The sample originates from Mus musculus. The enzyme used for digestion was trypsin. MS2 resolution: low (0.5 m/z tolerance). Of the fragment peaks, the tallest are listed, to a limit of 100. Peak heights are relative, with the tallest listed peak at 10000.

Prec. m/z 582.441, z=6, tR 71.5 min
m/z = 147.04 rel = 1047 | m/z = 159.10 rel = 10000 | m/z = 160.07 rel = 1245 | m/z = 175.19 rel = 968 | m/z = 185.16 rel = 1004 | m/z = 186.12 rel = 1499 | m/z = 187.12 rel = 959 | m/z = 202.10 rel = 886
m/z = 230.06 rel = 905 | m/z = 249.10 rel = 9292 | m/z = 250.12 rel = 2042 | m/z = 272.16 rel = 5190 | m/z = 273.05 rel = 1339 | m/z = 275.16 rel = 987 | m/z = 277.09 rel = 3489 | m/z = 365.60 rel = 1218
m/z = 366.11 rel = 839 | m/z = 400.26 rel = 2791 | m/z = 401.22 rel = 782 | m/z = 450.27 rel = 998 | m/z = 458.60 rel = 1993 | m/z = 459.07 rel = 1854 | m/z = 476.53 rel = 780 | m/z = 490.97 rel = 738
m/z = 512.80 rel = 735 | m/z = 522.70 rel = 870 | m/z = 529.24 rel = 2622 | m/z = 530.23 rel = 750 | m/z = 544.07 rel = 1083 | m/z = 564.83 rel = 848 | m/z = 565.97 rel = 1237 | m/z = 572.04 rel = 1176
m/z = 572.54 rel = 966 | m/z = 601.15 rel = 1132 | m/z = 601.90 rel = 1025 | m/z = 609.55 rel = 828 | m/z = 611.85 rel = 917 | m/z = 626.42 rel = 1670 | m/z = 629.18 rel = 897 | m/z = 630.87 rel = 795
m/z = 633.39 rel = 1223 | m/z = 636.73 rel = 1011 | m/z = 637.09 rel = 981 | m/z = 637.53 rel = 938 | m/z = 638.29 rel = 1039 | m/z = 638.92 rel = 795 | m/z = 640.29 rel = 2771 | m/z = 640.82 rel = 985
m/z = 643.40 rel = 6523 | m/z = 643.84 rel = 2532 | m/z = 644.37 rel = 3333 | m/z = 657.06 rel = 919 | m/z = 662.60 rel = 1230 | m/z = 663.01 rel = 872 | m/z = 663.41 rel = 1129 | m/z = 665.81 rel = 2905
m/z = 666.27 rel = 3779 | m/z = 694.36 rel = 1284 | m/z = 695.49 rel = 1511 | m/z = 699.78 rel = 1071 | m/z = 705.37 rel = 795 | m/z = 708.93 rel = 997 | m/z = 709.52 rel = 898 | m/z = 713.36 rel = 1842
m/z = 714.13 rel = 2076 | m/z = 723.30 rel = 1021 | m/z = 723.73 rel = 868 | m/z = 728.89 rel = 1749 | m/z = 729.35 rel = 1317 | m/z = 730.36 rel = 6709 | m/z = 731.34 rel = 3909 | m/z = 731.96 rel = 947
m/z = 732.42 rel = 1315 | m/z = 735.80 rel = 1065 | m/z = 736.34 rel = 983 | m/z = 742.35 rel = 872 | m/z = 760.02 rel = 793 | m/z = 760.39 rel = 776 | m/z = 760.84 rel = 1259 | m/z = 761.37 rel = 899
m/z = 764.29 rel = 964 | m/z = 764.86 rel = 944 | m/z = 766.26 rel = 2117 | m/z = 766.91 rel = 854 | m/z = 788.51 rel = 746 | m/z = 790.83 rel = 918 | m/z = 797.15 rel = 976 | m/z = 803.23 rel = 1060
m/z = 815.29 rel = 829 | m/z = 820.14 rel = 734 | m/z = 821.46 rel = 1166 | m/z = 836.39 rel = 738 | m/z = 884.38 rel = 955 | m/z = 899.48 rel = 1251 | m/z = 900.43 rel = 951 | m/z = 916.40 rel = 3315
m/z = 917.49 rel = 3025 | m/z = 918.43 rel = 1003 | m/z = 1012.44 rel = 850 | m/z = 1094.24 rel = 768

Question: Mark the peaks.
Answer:
175.19,y1 +R
272.16,y2 +P
400.26,y3 +K
529.24,y4 +E
643.40,y5 +N
730.36,y6 +S
916.40,y7 +W
760.02,y19³⁺
277.09,b2 +FE
638.29,b5 +C(cam)NS
638.92,b16³⁺
713.36,y6-NH3
249.10,a2
159.10,imm W
401.22,y3 13C
530.23,y4 13C
731.34,y6 13C

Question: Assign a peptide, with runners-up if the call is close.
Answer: FEC(cam)NSGFKIEGHKEIHC(cam)SENGLWSNEKPR
Confidence: high, 99%
Not ruled out: none